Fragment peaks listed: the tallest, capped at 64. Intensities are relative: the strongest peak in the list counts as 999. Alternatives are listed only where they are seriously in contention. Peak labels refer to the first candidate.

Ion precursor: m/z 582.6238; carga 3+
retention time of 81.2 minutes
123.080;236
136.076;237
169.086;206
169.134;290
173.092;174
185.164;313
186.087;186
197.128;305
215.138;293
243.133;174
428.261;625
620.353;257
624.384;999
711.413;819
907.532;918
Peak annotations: 169.13 internal PV-CO | 197.13 internal PV | 428.26 y4 | 624.38 y6 | 711.41 y7 | 907.53 y9
Best hit: EGASFM(+15.99)EAPVSPVGPVR
Confidence: 0.90
Formula: C76H120N20O25S
Theoretical neutral mass: 1744.8454 Da
Error: +2.4 ppm
Bonds covered: 4 of 16
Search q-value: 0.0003
Measured neutral mass: 1744.850 Da
Residues whose order the peaks leave open: E1-A8, P9-V10, P12-V13, G14-R17

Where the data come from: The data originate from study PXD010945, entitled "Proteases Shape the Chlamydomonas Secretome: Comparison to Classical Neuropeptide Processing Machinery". The analysed material came from Chlamydomonas reinhardtii. Recorded for this sample: material: soluble secretome of mating gametes; extract: SDS-PAGE gel slice, tryptic digest. Proteins were cut into peptides with trypsin. Instrument for these spectra: Orbitrap Fusion.